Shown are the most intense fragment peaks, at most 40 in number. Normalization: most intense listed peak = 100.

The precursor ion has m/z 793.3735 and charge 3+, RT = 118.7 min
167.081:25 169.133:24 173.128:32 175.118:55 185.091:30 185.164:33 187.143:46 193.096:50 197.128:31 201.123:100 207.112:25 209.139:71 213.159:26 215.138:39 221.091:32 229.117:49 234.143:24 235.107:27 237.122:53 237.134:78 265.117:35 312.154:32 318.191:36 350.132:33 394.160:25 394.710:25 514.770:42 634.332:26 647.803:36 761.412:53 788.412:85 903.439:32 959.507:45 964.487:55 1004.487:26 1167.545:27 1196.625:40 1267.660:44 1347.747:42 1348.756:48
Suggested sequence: TYEVAISDNFAYTDPVDGSVSK
Chance of being right: 90%
Also possible: n/a
PTMs: none
Elemental formula: C105H156N24O39
Monoisotopic mass: 2377.0962 Da
Measured neutral mass: 2377.099 Da
Order taken from the database: T1-Y2, V4-A11, P15-V20, S21-K22
Explained peaks: [(234.143, "y2"), (237.122, "a2"), (265.117, "b2"), (312.154, "DPV internal"), (394.160, "b3"), (394.710, "y8^2+"), (788.412, "y8"), (903.439, "y9"), (1004.487, "y10"), (1167.545, "y11")]

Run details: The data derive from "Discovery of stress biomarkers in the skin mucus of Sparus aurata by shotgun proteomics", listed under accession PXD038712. The sample was sourced from Sparus aurata. Sample details: material: skin mucus; treatment: hypoxia. The digestion used trypsin. These spectra were measured on Q Exactive.